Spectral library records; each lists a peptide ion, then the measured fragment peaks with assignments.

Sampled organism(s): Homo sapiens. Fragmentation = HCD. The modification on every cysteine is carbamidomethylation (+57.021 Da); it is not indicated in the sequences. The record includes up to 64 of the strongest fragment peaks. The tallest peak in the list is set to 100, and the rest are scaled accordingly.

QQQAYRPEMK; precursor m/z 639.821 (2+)
115.087 ... 12
128.083 ... 14
129.067 ... 14
129.103 ... 64 (y(1)-H2O)
129.111 ... 9
130.087 ... 15 (y(1)-NH3)
132.719 ... 9
147.114 ... 21 (y(1))
148.505 ... 10
179.232 ... 10
211.120 ... 24
230.002 ... 12
239.116 ... 78 (b(2)-H2O)
240.099 ... 77 (b(2)-NH3)
257.126 ... 20 (b(2))
278.155 ... 68 (y(2))
329.408 ... 13
353.948 ... 12
368.157 ... 58 (b(3)-NH3)
439.196 ... 21 (b(4)-NH3)
504.251 ... 27 (y(4))
566.765 ... 34 (b(9)^2+)
622.806 ... 23
630.815 ... 80 (precursor-H2O^2+)
631.308 ... 100 (precursor-NH3^2+)
660.356 ... 22 (y(5))
823.413 ... 26 (y(6))
894.448 ... 82 (y(7))
984.460 ... 65 (b(8)-NH3)
1022.514 ... 87 (y(8))
1046.114 ... 18
Est. probability: 99%